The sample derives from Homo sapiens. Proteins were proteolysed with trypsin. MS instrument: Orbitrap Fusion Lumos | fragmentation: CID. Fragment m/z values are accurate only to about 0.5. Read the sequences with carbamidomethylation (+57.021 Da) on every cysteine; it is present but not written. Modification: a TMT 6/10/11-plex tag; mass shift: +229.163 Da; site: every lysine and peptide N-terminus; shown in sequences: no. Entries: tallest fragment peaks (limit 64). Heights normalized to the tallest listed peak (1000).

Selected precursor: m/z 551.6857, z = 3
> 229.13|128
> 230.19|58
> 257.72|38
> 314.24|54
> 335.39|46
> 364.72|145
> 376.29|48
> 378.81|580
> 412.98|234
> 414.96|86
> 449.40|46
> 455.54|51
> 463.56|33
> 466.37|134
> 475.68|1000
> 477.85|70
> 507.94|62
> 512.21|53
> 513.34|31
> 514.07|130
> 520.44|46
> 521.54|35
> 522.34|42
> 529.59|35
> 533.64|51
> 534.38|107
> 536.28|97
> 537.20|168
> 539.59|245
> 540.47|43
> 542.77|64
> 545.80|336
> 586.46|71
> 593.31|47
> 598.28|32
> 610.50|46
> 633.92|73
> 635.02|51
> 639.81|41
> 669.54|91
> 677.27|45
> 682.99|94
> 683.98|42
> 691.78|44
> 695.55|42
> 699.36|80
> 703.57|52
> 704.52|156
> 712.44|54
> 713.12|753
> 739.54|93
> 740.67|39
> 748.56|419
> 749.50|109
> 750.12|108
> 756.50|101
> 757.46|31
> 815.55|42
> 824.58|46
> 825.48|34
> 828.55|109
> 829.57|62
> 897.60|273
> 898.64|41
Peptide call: RQLEPTLKPL - secure
Modified residues: only the fixed ones | Formula: C70[13C]8H135N17[15N]2O19 | Error: -2.3 ppm | Intensity explained: 51% | Backbone bonds with an ion: 5 of 9 | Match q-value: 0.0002 | From protein: Charged multivesicular body protein 7 (CHMP7, Q8WUX9) | Residues: 444-453 | Precursor neutral mass: 1652.035 Da
Peaks accounted for: 229.13: y2 | 378.81: b4²⁺ | 449.40: y6²⁺ | 475.68: b8³⁺ | 477.85: b6²⁺ | 514.07: y7²⁺ | 534.38: b7²⁺ | 545.80: precursor-H2O³⁺ | 586.46: y3 | 699.36: y4 | 713.12: b8²⁺ | 739.54: b4-NH3 | 740.67: b4-NH3 isotope | 756.50: b4 | 757.46: b4 isotope | 897.60: y6 | 898.64: y6 isotope